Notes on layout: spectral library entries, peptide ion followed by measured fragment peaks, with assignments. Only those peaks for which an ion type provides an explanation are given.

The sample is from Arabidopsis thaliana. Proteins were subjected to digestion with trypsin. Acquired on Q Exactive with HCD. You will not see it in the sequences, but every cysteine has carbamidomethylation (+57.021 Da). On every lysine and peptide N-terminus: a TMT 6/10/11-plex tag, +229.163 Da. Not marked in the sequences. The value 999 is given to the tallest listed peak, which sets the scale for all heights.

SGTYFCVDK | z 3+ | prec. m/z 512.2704
* 120.081  313 "Imm-F"
* 133.043  291 "Imm-C(cam)"
* 136.076  190 "Imm-Y"
* 230.170  184 "cleaved tag"
* 232.111  120 "internal CV-CO"
* 260.106  18 "internal CV"
* 308.106  26 "internal FC"
* 317.202  28 "b1"
* 374.223  42 "b2"
* 375.703  13 "y4(2+)"
* 376.275  544 "y1"
* 457.259  81 "b3-H2O"
* 473.288  18 "y2-H2O"
* 474.273  36 "y2-NH3"
* 475.271  467 "b3"
* 491.302  917 "y2"
* 572.359  12 "y3-H2O"
* 590.371  518 "y3"
* 610.340  304 "a4"
* 620.323  79 "b4-H2O"
* 638.334  999 "b4"
* 733.371  19 "y4-NH3"
* 750.395  206 "y4"
* 757.408  186 "a5"
* 785.403  396 "b5"
* 897.474  19 "y5"
* 917.437  73 "a6"
* 945.432  82 "b6"
ID confidence: 0.99

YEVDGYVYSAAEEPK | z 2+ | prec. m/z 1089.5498
* 136.074  54 "Imm-Y"
* 230.170  528 "cleaved tag"
* 365.237  59 "a1"
* 376.275  217 "y1"
* 393.232  159 "b1"
* 473.327  999 "y2"
* 494.280  68 "a2"
* 522.276  257 "b2"
* 584.356  61 "y3-H2O"
* 593.346  63 "a3"
* 602.372  171 "y3"
* 621.341  130 "b3"
* 713.402  112 "y4-H2O"
* 731.414  176 "y4"
* 736.370  600 "b4"
* 793.390  171 "b5"
* 802.447  148 "y5"
* 873.492  103 "y6"
* 928.454  159 "a6"
* 956.456  415 "b6"
* 960.528  208 "y7"
* 1055.519  285 "b7"
* 1080.548  102 "precursor-H2O(2+)"
* 1123.577  147 "y8"
* 1218.581  118 "b8"
* 1222.665  48 "y9"
* 1287.625  46 "b9-H2O"
* 1376.643  52 "b10"
* 1442.731  164 "y11"
* 1447.706  62 "b11"
* 1576.747  57 "b12"
ID confidence: 0.99

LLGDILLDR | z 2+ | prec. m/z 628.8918
* 158.092  115 "y1-NH3"
* 175.119  999 "y1"
* 230.170  224 "cleaved tag"
* 315.256  80 "a1"
* 343.253  115 "b1"
* 456.336  75 "b2"
* 516.314  223 "y4"
* 741.468  195 "b5"
* 854.562  130 "b6"
* 914.539  143 "y8"
* 1082.651  165 "b8"
ID confidence: 0.95

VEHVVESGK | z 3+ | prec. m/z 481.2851
* 110.071  277 "Imm-H"
* 171.149  40 "internal VV-CO"
* 199.144  20 "internal VV"
* 201.124  35 "internal VE-CO"
* 229.118  24 "internal VE"
* 230.170  276 "cleaved tag"
* 298.173  642 "b3(2+)"
* 301.245  34 "a1"
* 329.237  67 "b1"
* 347.707  144 "b4(2+)"
* 376.275  222 "y1"
* 397.241  15 "b5(2+)"
* 430.288  48 "a2"
* 433.296  360 "y2"
* 458.280  594 "b2"
* 461.762  19 "b6(2+)"
* 520.329  439 "y3"
* 567.345  155 "a3"
* 595.339  999 "b3"
* 631.359  130 "y4-H2O"
* 649.371  548 "y4"
* 666.411  20 "a4"
* 694.407  112 "b4"
* 730.429  19 "y5-H2O"
* 748.440  378 "y5"
* 793.472  15 "b5"
* 847.510  20 "y6"
ID confidence: 0.99